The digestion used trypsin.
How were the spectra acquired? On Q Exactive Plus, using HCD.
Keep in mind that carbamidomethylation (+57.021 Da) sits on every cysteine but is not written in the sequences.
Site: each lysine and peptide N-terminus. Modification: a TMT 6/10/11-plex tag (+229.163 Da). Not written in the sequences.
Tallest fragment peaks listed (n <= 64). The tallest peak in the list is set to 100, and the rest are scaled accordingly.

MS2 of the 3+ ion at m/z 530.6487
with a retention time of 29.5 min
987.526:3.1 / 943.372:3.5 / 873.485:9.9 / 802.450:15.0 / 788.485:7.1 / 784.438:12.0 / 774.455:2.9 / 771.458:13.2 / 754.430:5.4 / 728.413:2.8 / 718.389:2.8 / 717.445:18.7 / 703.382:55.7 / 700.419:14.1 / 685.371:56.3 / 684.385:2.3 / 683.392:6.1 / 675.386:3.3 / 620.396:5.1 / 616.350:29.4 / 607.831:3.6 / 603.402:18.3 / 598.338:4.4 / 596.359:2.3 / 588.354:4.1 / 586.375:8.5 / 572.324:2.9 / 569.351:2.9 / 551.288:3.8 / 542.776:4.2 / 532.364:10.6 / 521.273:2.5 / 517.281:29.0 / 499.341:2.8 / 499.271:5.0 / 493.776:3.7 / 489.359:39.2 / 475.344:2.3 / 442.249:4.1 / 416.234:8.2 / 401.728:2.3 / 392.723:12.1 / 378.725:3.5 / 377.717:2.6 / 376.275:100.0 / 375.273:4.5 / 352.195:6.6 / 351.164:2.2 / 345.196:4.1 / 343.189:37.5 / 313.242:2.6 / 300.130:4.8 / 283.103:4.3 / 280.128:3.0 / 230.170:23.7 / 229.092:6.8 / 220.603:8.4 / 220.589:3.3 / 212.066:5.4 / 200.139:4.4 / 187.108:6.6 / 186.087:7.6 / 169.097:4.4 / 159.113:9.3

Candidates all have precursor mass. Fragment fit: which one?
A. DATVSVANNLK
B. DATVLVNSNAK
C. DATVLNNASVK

Selected: A, DATVSVANNLK.

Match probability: 99%
Peak identities:
internal VS-28 159.113
internal VS-18 169.097
internal AN 186.087
internal VS 187.108
internal NN 229.092
whole tag 230.170
internal ANN 300.130
b1 345.196
y1 376.275
b2 416.234
y2 489.359
b3-18 499.271
b3 517.281
y3-17 586.375
a4 588.354
b4-18 598.338
y3 603.402
b4 616.350
a5 675.386
b5-18 685.371
y4-17 700.419
b5 703.382
y4 717.445
y5-17 771.458
a6 774.455
b6-18 784.438
y5 788.485
b6 802.450
b7 873.485
b8 987.526